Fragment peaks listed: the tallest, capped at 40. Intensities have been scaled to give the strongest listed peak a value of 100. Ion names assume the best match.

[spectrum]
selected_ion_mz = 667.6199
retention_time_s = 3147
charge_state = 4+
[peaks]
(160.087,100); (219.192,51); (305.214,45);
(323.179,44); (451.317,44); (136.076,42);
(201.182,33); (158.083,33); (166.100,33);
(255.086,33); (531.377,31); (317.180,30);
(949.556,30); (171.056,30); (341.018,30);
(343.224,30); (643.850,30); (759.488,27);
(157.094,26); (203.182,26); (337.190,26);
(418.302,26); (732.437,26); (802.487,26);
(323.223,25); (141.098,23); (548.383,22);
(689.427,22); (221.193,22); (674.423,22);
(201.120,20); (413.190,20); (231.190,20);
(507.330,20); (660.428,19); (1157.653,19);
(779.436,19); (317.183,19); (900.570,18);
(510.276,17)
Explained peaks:
  674.423 y_6
  802.487 y_7
  949.556 y_8
  418.302 b_1
  689.427 b_3
  1157.653 b_9
  643.850 b_10++
  136.076 immonium Y
  305.214 tag ion
Matches:
1) (itraq8)-LRDPAAAASELGYVFQAITLTR, probability 90%
Mods: an iTRAQ 8-plex tag on the N-terminus; Calculated monoisotopic mass: 2666.4699 Da; Bonds covered: 7 of 21; Source protein: Uroporphyrinogen decarboxylase (Urod, P70697); Measured neutral mass: 2666.450 Da

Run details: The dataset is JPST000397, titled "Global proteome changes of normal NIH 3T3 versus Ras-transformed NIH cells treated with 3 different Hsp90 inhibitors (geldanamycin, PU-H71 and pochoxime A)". The origin of the sample is Mus musculus. Experimental condition: material: cultured fibroblast cells; time: 24 h treatment; medium: DMEM with 10% fetal bovine serum; mixed in run: normal NIH-3T3 and Ras-transformed NIH-3T3 cells treated with vehicle (DMSO), geldanamycin, PU-H71 or pochoxime A. Protease for the digest: trypsin. Measured on TripleTOF 5600.